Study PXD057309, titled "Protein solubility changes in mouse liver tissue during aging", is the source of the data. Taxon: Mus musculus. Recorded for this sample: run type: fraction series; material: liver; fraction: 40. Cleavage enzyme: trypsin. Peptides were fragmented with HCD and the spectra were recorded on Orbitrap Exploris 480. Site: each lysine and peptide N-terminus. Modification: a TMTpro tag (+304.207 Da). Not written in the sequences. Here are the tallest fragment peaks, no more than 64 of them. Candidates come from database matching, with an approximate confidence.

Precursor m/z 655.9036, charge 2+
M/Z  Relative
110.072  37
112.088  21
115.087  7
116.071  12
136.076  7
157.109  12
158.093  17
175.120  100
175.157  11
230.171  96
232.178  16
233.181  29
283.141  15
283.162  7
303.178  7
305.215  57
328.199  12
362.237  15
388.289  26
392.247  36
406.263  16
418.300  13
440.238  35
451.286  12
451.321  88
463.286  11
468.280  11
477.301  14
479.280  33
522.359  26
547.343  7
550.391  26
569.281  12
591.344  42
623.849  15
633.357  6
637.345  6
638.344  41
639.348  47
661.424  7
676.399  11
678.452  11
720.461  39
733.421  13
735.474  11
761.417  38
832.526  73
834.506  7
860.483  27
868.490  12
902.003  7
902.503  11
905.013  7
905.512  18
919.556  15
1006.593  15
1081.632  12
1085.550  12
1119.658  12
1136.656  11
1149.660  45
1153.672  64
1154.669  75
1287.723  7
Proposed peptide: SSPGQVK [secure, 99%]
PTMs: only the fixed ones | Molecular formula: C45[13C]14H101N11[15N]4O17 | Theoretical neutral mass: 1309.7851 Da | Precursor error: +5.8 ppm | Matched intensity: 30% | Taxon: Mus musculus | Neutral mass: 1309.793 Da | Stretches of unproven order: none
Peaks accounted for: y1 at 451.321, y2 at 550.391, y3 at 678.452, y4 at 735.474, y5 at 832.526, y6 at 919.556, b1 at 392.247, b2 at 479.280, b4 at 633.357, b5 at 761.417, b6 at 860.483, y3-NH3 at 661.424, a2 at 451.286, a5 at 733.421, int. PGQ at 283.141, tag ion at 305.215